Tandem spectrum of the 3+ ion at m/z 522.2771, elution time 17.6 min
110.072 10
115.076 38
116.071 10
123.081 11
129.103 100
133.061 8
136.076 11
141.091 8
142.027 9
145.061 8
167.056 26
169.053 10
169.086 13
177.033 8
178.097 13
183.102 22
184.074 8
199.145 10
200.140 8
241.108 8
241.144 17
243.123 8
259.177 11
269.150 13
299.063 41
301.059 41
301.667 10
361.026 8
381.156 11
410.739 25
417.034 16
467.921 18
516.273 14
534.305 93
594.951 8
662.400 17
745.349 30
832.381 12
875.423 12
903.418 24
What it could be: {"GTRESVDSAKPRVY": 0.90}
Mods: none
Elemental formula: C66H109N21O23
Mass error: +5.7 ppm
Explained intensity: 31%
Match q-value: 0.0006
From protein: Vasopressin-neurophysin 2-copeptin (Avp, P35455)
Position in protein: 155-168
Taxon: Mus musculus
Neutral mass: 1563.809 Da
Order not fixed by the main ion series: G1-D7, P11-Y14
Ion assignments: y4 at 534.31, b7 at 745.35, y7^2 at 410.74, b9 at 903.42, y5 at 662.40, p-18^3 at 516.27, b8 at 832.38, a9 at 875.42, imm(Y) at 136.08

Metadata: Species of origin: Mus musculus. Sample conditions: material: brain; strain: C57BL/KS; genotype: Lepr db/+; health: lean control; time: age 15 weeks. Peptides analyzed as is, no protease digest. Fragmented using HCD.